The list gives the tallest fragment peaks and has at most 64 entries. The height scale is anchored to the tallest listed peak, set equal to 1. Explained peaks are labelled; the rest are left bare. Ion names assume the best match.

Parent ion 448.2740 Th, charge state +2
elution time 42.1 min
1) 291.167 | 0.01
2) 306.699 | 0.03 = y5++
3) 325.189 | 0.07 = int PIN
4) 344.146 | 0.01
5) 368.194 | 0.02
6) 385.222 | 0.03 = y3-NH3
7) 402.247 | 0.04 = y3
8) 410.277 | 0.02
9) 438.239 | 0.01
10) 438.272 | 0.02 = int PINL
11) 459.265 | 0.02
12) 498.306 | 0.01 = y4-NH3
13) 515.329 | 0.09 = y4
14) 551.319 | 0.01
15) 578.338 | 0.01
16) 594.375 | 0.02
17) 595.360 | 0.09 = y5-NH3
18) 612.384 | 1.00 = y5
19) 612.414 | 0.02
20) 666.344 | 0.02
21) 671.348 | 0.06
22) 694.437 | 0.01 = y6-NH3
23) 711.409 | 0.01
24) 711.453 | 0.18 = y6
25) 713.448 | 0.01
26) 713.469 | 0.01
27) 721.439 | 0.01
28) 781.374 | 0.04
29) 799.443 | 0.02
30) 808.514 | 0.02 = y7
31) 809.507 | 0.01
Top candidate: SPVPINLR (prob. 99%)
Modified residues: none
Formula: C40H70N12O11
Calculated monoisotopic mass: 894.5287 Da
Precursor mass error: +5.3 ppm
Bonds covered: 5 of 7
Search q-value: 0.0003

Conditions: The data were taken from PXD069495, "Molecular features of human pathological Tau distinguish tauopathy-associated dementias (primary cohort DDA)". Sample organism: Homo sapiens. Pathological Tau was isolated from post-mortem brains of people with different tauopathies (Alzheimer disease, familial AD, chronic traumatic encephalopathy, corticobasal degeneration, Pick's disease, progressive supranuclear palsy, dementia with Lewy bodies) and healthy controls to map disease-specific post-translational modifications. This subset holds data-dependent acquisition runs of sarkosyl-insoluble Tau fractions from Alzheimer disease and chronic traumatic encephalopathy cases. Experimental condition: material: cerebral cortex; clinical group: Alzheimer disease; extract: sarkosyl-insoluble fraction. Digested with trypsin. MS instrument: timsTOF Pro.